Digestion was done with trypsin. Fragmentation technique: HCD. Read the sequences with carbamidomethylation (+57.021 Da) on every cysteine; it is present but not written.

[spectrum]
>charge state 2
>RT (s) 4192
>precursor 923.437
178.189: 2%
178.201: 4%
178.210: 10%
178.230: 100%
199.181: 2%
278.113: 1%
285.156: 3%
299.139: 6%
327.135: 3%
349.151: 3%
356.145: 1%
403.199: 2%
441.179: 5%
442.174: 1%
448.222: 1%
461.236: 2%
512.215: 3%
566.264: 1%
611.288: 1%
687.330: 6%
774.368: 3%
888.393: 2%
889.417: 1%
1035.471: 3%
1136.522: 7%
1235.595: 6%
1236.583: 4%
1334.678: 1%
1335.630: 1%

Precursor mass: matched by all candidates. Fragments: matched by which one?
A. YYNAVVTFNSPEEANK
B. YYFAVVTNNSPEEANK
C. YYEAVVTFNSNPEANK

Choice A, YYNAVVTFNSPEEANK.

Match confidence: very strong
Peak labels:
285.156 → NAV internal
299.139 → a2
327.135 → b2
349.151 → YNA internal
356.145 → PEE internal
441.179 → b3
448.222 → YNAV internal
461.236 → y4
512.215 → b4
611.288 → b5
687.330 → y6
774.368 → y7
888.393 → y8
1035.471 → y9
1136.522 → y10
1235.595 → y11
1334.678 → y12